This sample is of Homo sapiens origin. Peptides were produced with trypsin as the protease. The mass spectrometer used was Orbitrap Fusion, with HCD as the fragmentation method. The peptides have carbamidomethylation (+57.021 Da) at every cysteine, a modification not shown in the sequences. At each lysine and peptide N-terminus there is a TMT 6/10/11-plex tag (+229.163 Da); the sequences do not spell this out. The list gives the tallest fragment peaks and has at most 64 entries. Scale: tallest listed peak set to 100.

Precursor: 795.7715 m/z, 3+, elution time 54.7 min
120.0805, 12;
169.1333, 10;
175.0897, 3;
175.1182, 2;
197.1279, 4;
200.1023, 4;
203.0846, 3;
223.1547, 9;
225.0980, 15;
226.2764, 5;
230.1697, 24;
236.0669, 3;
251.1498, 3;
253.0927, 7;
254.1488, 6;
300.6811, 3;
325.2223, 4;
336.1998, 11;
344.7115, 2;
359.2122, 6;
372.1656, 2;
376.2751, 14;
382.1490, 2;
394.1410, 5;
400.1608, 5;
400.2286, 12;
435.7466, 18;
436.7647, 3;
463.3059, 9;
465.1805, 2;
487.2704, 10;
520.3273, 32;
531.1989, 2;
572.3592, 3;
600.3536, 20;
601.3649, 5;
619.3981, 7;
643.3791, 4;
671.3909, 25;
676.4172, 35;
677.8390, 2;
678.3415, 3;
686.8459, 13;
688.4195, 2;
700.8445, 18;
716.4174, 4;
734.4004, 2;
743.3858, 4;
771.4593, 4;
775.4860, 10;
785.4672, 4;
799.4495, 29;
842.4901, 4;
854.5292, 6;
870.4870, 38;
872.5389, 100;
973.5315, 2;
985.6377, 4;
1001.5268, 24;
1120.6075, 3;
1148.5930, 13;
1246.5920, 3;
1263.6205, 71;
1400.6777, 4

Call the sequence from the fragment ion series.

The precursor at m/z 795.7715, charge 3+, has a neutral mass of 2384.293 Da.

From the C-terminus, the y series, with water plus one proton (19.018) as its origin:
y1 376.2751: +357.2573 = K(+229.16)
y2 463.3059: +87.0308 = S
y3 520.3273: +57.0214 = G
y4 619.3981: +99.0708 = V
y5 676.4172: +57.0191 = G
y6 775.4860: +99.0688 = V
y7 872.5389: +97.0529 = P
Step from the last y ion to MH+: 1512.76 = an unresolved gap

b series, reading in from the N-terminus, initial value a proton (1.007):
b1 359.2122: +358.2049 = E with the terminal +229.16
b2 487.2704: +128.0582 = Q
b3 600.3536: +113.0832 = L/I
b4 671.3909: +71.0373 = A
b5 799.4495: +128.0586 = Q
b6 870.4870: +71.0375 = A
b7 1001.5268: +131.0398 = M
b8 1148.5930: +147.0662 = F
b9 1263.6205: +115.0275 = D
b10 1400.6777: +137.0572 = H

Across the two ladders, b 1400.6777 to the complement of y 872.5389: 113.09 = L/I

For the matched peptide, EQLAQAMFDHIPVGVGSK, the calculated mass is 2384.293 Da. The ladders do not distinguish L from I.

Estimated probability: 0.99
Interpreted peaks: y1 at 376.2751, y2 at 463.3059, y3 at 520.3273, y4 at 619.3981, y5 at 676.4172, y6 at 775.4860, y7 at 872.5389, b1 at 359.2122, b2 at 487.2704, b3 at 600.3536, b4 at 671.3909, b5 at 799.4495, b6 at 870.4870, b7 at 1001.5268, b8 at 1148.5930, b9 at 1263.6205, b10 at 1400.6777, b10++ at 700.8445, y2-H2O++ at 223.1547, y7-H2O at 854.5292, b9-NH3 at 1246.5920, a3 at 572.3592, a5 at 771.4593, a6 at 842.4901, a7 at 973.5315, a8 at 1120.6075, PV-CO internal at 169.1333, AM-CO internal at 175.0897, PV internal at 197.1279, AQ internal at 200.1023, AM internal at 203.0846, DH-CO internal at 225.0980, HI internal at 251.1498, DH internal at 253.0927, PVG internal at 254.1488, MFD internal at 394.1410, FDH internal at 400.1608, AMFD internal at 465.1805, MFDH internal at 531.1989, imm. F at 120.0805, intact tag at 230.1697